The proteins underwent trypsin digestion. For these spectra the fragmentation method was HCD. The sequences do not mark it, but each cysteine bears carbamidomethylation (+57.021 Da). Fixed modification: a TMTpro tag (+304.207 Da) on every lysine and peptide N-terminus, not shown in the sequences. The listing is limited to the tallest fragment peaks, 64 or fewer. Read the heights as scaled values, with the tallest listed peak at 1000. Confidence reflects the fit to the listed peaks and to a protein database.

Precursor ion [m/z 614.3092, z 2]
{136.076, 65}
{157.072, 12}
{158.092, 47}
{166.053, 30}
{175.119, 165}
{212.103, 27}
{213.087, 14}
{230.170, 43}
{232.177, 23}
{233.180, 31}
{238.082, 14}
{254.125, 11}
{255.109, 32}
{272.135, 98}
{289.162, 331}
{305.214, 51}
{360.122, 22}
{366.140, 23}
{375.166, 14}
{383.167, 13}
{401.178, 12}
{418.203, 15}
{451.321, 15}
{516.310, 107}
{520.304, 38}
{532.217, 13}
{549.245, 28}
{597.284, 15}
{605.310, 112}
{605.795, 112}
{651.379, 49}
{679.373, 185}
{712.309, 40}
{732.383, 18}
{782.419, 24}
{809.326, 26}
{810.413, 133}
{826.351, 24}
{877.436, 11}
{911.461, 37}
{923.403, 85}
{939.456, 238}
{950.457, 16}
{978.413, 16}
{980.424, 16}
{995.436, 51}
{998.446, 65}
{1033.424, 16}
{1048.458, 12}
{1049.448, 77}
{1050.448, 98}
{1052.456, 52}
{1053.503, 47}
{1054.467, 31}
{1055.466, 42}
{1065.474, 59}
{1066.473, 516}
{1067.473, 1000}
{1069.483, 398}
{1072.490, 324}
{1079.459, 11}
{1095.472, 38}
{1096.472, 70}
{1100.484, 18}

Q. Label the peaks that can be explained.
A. [(175.119, "y1 +R"), (289.162, "y2 +N"), (418.203, "y3 +E"), (549.245, "y4 +M"), (712.309, "y5 +Y"), (826.351, "y6 +N"), (516.310, "b2 +PN"), (679.373, "b3 +Y"), (810.413, "b4 +M"), (939.456, "b5 +E"), (1053.503, "b6 +N"), (158.092, "y1-17"), (272.135, "y2-17"), (401.178, "y3-17"), (532.217, "y4-17"), (809.326, "y6-17"), (651.379, "a3"), (782.419, "a4"), (911.461, "a5"), (605.310, "parent-18^2"), (605.795, "parent-17^2"), (136.076, "imm(Y)"), (305.214, "cleaved tag")]

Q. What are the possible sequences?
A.
1. PNYMENR	99%

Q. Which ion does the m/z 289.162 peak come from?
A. Assignment for m/z 289.162: y2, i.e. the last 2 residues (NR), charge 1+.

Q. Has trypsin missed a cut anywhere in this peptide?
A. None.